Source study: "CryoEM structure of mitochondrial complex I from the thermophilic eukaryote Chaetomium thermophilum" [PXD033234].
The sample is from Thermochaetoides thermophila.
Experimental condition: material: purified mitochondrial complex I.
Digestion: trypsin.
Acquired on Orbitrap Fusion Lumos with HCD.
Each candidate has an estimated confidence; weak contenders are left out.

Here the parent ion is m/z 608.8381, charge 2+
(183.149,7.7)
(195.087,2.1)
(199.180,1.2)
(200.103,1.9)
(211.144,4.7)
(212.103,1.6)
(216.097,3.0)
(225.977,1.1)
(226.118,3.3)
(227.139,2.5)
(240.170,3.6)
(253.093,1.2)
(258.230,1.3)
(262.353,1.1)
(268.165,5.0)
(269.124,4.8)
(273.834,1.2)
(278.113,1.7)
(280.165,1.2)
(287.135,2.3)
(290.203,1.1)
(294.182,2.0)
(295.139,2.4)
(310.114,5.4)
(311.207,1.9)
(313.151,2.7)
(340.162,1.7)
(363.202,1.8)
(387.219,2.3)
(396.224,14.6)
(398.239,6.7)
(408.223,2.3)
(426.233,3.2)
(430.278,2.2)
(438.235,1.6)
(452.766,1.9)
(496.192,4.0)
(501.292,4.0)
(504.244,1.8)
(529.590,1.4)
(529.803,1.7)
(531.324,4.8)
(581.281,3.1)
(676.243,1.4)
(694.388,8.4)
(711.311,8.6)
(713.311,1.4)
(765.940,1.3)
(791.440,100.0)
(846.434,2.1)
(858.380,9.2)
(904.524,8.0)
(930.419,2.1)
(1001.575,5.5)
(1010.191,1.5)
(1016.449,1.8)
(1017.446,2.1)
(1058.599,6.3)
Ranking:
  SAGPLPYTAALR	very strong, 99%
Calculated monoisotopic mass: 1215.6612 Da
Precursor mass error: +0.4 ppm
Explained intensity: 71%
Backbone bonds with an ion: 7 of 11
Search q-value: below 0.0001
From protein: Major facilitator superfamily (MFS) profile domain-containing protein (CTHT_0011830, G0S0Z9)
Species: Chaetomium thermophilum
Measured neutral mass: 1215.662 Da
Order taken from the database: S1-A2, A9-R12
Ions assigned:
430.28  y4
531.32  y5 +T
694.39  y6 +Y
791.44  y7 +P
396.22  y7++
904.52  y8 +L
452.77  y8++
1001.58  y9 +P
501.29  y9++
1058.60  y10 +G
529.80  y10++
216.10  b3 +SAG
313.15  b4 +P
426.23  b5 +L
387.22  y7-H2O++
295.14  b4-H2O
408.22  b5-H2O
398.24  a5
183.15  int(PL-CO)
211.14  int(PL)
226.12  int(AGP)
268.17  int(GPL)
504.24  int(PYTAA)